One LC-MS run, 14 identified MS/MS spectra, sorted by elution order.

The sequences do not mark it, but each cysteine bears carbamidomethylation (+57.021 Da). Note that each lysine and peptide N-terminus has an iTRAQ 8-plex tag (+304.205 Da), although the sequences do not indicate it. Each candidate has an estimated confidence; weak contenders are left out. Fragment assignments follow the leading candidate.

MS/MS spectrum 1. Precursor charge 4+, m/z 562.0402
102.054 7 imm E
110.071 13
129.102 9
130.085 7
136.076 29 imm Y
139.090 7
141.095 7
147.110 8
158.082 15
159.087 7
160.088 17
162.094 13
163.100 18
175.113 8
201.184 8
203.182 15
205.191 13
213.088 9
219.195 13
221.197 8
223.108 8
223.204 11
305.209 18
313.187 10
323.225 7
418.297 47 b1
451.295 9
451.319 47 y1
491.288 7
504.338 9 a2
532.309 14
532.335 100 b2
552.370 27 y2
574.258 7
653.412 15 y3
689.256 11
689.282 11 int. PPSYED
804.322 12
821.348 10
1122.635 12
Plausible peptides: {"LNPPSYEDDQETTK": 0.90}
Monoisotopic mass: 2244.1371 Da
Protein: Lactase (KL, A0ABI7ZET2)
Order not shown by the fragments: P3-E11

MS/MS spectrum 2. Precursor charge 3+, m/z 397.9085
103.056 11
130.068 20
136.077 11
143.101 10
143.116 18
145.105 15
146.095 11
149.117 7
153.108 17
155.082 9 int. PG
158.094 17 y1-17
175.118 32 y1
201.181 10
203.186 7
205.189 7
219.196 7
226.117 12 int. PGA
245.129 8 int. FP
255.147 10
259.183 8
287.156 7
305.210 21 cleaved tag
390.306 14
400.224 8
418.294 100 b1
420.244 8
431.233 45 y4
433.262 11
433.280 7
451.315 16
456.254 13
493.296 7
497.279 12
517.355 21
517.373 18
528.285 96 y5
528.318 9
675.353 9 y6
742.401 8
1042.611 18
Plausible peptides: {"LVFPGAQR": 0.99}
Monoisotopic mass: 1190.7078 Da
Protein: Brix domain-containing protein (IMP4, A0ABI7Z687)
Order not shown by the fragments: G5-Q7

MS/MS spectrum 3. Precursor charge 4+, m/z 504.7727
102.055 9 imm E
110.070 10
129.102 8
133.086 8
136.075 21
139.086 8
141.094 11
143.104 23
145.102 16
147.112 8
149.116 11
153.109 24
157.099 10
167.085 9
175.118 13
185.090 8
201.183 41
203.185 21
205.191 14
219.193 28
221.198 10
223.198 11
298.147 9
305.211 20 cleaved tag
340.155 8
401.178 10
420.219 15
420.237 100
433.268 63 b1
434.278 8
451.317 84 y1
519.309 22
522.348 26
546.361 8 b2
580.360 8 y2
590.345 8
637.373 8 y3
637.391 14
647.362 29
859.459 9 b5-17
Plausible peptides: {"QLENSLNEFGEK": 0.90}
Monoisotopic mass: 2015.0785 Da
Protein: threonine--tRNA ligase (TARS1, A0ABI7Z6J8)
Order not shown by the fragments: E3-F9

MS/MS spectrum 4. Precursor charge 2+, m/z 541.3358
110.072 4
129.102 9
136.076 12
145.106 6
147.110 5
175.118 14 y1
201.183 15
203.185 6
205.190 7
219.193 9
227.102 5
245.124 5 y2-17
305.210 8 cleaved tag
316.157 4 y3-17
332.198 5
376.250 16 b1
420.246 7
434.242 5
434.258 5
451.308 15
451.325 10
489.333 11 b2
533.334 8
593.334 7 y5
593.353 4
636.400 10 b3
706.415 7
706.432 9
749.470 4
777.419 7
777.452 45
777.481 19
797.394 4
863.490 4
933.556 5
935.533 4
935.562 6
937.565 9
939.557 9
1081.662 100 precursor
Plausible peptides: {"ALFLASR": 0.98}
Monoisotopic mass: 1080.6598 Da
Protein: Integrin subunit alpha 5 (SLC45A1, A0ABI7ZWH9)
Order not shown by the fragments: L4-S6

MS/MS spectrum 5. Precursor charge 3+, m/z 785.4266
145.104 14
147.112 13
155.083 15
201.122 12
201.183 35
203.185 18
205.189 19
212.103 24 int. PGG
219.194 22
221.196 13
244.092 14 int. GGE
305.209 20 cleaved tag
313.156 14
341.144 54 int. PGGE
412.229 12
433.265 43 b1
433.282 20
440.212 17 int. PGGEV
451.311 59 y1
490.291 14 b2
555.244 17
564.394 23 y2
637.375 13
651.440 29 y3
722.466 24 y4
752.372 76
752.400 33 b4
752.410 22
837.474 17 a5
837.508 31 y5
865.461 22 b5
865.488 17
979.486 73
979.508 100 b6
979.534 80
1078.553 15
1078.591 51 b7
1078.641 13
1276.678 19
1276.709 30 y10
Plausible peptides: {"QGFDLNVPGGEVDASLK": 0.99}
Monoisotopic mass: 2353.2739 Da
Protein: AHNAK nucleoprotein (AHNAK, A0ABI8ARF9)
Order not shown by the fragments: F3-D4, P8-V12

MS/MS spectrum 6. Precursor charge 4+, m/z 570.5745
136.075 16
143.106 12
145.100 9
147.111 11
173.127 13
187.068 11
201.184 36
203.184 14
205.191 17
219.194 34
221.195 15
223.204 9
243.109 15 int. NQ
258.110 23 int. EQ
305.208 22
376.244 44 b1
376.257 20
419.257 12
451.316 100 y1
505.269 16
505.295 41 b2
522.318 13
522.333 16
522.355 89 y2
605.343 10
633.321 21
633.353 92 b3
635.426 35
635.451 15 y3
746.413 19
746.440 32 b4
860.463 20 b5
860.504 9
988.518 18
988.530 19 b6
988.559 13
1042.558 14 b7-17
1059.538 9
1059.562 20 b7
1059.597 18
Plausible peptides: {"AEQINQAAGEASAVLAK": 0.99}
Monoisotopic mass: 2278.2742 Da
Protein: Band 7 domain-containing protein (STOML2, A0ABI7WXV1)
Order not shown by the fragments: A8-V14

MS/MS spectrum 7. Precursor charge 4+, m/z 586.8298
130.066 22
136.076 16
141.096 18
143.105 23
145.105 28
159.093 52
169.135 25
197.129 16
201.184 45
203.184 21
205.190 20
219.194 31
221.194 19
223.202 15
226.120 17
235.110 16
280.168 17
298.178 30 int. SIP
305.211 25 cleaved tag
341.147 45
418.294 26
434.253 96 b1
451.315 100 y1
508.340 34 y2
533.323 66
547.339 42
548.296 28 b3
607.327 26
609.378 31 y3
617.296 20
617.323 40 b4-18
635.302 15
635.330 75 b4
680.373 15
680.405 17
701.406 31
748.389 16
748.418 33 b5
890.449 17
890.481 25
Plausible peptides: {"EGGSIPVTLTFQEATGK via the M+1 peak": 0.90}
Monoisotopic mass: 2342.2943 Da
Order not shown by the fragments: P6-A14

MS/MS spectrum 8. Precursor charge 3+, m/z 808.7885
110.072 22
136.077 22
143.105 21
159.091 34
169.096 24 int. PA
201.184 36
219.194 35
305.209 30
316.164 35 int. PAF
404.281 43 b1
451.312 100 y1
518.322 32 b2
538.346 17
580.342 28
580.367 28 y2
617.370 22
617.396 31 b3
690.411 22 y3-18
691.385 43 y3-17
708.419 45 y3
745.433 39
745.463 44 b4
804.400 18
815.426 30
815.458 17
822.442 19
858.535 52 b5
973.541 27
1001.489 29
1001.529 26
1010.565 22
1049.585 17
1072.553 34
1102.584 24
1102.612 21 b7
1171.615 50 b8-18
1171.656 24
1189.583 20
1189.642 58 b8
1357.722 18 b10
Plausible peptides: {"VNVQLDESPAFLVQEK": 0.99}
Monoisotopic mass: 2423.3521 Da
Protein: Alpha-2-macroglobulin (A2M, A0ABI7YCN6)
Order not shown by the fragments: D6-E7, P9-A10, F11-V13

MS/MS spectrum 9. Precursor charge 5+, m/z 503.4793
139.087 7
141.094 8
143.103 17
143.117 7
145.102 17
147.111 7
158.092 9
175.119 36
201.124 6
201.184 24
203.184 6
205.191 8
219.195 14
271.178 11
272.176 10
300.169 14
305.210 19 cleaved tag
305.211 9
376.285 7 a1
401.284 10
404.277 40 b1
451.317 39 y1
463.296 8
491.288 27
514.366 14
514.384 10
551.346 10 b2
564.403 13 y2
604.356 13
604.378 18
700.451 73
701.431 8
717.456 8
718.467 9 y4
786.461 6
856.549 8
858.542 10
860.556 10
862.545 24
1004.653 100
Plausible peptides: {"VFSNEADLSGITEQGPLK": 0.90}
Monoisotopic mass: 2512.3634 Da
Protein: Serpin domain-containing protein (SERPINA4, A0ABI7Y024)
Order not shown by the fragments: S3-Q14, G15-P16

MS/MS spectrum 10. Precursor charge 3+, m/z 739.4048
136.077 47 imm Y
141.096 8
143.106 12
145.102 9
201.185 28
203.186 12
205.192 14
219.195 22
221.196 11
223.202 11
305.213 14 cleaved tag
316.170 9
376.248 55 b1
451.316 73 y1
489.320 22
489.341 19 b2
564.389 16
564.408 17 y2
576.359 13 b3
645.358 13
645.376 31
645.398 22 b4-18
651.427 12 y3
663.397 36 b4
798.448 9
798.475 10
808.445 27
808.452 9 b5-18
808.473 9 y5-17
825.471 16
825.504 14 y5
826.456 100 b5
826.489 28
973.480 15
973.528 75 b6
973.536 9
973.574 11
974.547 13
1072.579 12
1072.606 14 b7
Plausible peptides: {"AISSYFVSTMSSSIK": 0.99}
Monoisotopic mass: 2215.2020 Da
Protein: Macro domain-containing protein (MACROH2A1, A0ABI7XP10)
Order not shown by the fragments: S8-M10

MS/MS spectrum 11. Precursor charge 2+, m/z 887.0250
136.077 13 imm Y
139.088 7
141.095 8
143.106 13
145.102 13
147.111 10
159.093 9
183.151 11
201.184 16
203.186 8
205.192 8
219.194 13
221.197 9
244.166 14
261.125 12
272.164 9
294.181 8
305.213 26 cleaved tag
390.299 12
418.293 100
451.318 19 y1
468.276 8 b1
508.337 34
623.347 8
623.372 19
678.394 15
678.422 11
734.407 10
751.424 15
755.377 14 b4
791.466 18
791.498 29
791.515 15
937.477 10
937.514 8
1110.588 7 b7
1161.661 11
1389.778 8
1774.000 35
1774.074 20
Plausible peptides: {"YTADLLEVLK": 0.90}
Monoisotopic mass: 1772.0545 Da
Protein: Organic solute transporter subunit alpha (SLC51A, A0ABI7XG42)
Order not shown by the fragments: T2-D4, L5-E7, V8-L9

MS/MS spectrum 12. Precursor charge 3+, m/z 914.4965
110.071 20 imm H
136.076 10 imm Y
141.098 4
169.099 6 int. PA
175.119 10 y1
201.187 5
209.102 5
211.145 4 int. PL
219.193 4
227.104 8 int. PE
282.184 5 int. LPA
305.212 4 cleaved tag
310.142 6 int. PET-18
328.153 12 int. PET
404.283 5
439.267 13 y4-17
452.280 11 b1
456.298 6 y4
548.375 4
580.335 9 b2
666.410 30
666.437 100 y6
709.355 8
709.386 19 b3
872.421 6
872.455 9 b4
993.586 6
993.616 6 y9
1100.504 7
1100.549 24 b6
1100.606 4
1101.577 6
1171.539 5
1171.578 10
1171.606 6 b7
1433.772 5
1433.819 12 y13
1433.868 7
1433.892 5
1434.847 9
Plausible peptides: {"FQEYIDAHPETIVLDPLPAIR": 0.99}
Monoisotopic mass: 2740.4743 Da
Protein: Inositol-tetrakisphosphate 1-kinase (ITPK1, A0ABI7XNL6)
Order not shown by the fragments: I5-D6, P9-I12, V13-D15, P16-L17, P18-I20

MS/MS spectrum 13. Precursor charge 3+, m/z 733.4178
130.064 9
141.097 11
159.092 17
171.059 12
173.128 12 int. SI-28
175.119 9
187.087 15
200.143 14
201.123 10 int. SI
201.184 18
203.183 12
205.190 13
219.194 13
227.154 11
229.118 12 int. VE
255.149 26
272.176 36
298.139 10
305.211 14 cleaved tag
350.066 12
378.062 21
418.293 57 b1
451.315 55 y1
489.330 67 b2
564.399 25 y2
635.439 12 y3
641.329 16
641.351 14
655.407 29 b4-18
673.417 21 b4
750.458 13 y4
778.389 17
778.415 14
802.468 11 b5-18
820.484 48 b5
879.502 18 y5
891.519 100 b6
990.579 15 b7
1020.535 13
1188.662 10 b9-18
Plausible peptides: {"IAPSFAVESIEDALK": 0.99}
Monoisotopic mass: 2197.2456 Da
Protein: carbamoyl-phosphate synthase (ammonia) (CPS1, A0ABI7Z2X9)
Order not shown by the fragments: P3-S4, E8-I10

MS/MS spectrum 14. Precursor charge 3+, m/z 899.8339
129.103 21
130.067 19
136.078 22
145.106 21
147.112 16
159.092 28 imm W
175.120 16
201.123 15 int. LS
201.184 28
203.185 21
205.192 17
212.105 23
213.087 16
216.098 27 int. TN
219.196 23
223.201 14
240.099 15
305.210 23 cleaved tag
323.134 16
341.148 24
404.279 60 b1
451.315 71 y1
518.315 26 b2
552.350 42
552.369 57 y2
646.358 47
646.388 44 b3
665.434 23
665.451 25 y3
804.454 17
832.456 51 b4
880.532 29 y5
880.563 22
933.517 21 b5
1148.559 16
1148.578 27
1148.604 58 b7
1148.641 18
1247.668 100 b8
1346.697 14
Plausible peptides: {"VNQWTTNVVEQTLSQLTK": 0.99}
Monoisotopic mass: 2696.4959 Da
Protein: Dynein light chain Tctex-type 1 (DYNLT1, A0ABI7Y888)
Order not shown by the fragments: T6-N7, V9-L13, S14-Q15

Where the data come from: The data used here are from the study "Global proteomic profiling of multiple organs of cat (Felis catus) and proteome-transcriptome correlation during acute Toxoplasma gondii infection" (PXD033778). Sample: Felis catus. Proteins were proteolysed with trypsin. Note that the instrument was TripleTOF 5600.